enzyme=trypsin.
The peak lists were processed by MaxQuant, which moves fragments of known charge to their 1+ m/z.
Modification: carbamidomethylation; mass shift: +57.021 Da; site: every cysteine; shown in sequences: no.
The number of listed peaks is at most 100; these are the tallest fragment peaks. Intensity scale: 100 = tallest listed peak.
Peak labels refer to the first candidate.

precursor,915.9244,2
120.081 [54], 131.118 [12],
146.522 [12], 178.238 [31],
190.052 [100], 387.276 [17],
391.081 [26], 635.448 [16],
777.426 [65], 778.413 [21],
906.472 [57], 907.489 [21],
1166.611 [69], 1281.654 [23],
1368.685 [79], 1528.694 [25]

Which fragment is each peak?
  387.276 y(3) +VLR
  777.426 y(6) +FQD
  906.472 y(7) +E
  1166.611 y(9) +FL
  1281.654 y(10) +D
  1368.685 y(11) +S
  1528.694 y(12) +C
  190.052 b(1) +[Acetyl]-M[Oxidation]
  120.081 imm(F)

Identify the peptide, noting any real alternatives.
[Acetyl]-M[Oxidation]ICSDFLEFQDVLR
Chance of being right: 0.99